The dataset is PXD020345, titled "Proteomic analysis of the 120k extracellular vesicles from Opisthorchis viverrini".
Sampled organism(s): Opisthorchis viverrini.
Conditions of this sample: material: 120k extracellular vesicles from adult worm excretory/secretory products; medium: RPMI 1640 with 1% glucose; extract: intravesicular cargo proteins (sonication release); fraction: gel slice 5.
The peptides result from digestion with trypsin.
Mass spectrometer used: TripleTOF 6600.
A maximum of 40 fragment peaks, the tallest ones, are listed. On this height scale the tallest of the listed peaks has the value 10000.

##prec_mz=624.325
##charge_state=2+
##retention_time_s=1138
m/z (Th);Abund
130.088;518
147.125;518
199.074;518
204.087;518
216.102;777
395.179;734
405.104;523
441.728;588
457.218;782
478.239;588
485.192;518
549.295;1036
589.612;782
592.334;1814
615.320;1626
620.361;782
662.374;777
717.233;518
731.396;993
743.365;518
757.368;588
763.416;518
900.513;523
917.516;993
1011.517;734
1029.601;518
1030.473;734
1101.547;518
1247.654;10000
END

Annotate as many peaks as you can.
130.09 [y1-NH3] | 441.73 [y8-H2O++] | 485.19 [b4] | 549.30 [y5] | 615.32 [prec-H2O++] | 662.37 [y6] | 763.42 [y7] | 1011.52 [y9-H2O] | 1030.47 [b9] | 1101.55 [b10]

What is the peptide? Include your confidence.
1. FAEHTLALM[Oxidation]AK	0.99

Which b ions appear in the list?
b4, b9 and b10.

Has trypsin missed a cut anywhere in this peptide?
No site was missed.

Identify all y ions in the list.
y5, y6 and y7.

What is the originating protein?
HAD hydrolase, family IIA (T265_06986, A0A074ZEH7), residues 251 to 261 (not unique: other genes encoding it, 1).